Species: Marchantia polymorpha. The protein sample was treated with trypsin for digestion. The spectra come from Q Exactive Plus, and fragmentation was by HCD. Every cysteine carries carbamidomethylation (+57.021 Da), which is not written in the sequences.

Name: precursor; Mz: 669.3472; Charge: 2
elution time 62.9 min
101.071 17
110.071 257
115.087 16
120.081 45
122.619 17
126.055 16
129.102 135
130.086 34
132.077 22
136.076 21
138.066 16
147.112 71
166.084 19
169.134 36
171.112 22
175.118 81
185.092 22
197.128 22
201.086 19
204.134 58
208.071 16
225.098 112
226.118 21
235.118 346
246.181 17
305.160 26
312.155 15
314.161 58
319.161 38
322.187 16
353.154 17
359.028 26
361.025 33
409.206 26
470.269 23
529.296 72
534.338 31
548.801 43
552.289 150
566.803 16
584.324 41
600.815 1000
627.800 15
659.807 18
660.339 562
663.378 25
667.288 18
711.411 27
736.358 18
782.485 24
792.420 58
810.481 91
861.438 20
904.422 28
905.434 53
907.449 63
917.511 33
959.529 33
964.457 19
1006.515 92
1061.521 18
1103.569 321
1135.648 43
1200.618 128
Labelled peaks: 175.118 [y1] | 322.187 [y2] | 534.338 [y4] | 663.378 [y5] | 792.420 [y6] | 907.449 [y7] | 1006.515 [y8] | 1103.569 [y9] | 552.289 [y9²⁺] | 1200.618 [y10] | 600.815 [y10²⁺] | 235.118 [b2] | 305.160 [y2-NH3] | 314.161 [b3-H2O] | 660.339 [precursor-H2O²⁺] | 169.134 [int PV-CO] | 197.128 [int PV] | 312.155 [int PVD] | 409.206 [int PPVD] | 667.288 [int PPVDEE] | 110.071 [Imm-H] | 120.081 [Imm-F]
Potential peptides:
#1 HPPVDEELVFR (high, 99%)
PTMs: none
Error: +1.7 ppm
Explained intensity: 70%
Backbone bonds with an ion: 9 of 10
Neutral mass: 1336.680 Da
Order not shown by the fragments: L8-V9